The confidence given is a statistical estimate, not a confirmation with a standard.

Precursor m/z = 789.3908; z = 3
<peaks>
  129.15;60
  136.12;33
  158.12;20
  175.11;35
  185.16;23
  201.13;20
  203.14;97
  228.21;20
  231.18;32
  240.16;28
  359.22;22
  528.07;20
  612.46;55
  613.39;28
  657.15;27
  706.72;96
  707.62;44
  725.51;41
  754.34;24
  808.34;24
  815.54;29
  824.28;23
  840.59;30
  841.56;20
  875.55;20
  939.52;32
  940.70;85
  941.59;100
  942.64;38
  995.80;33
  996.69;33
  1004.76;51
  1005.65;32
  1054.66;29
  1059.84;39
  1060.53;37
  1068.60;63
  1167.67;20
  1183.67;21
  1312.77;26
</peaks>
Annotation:
y1	175.11
y5	612.46
y6	725.51
y7	840.59
y8	941.59
y9	1054.66
y9 2+	528.07
y10	1183.67
y11	1312.77
y12 2+	706.72
y18 2+	1060.53
y1-NH3	158.12
y11 2+ or b11 2+	657.15
immonium Y	136.12
y5 isotope	613.39
y7 isotope	841.56
y8 isotope	942.64
Match: M[Oxidation]VQQCCT[Dehydrated]YVEEITDLPVKLR [0.80]

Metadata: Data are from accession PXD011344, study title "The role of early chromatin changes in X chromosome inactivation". The sample was sourced from Mus musculus. The enzyme used for digestion was trypsin. Acquired on Orbitrap Fusion with HCD. Low-resolution MS/MS; allow 0.5 m/z on fragment masses.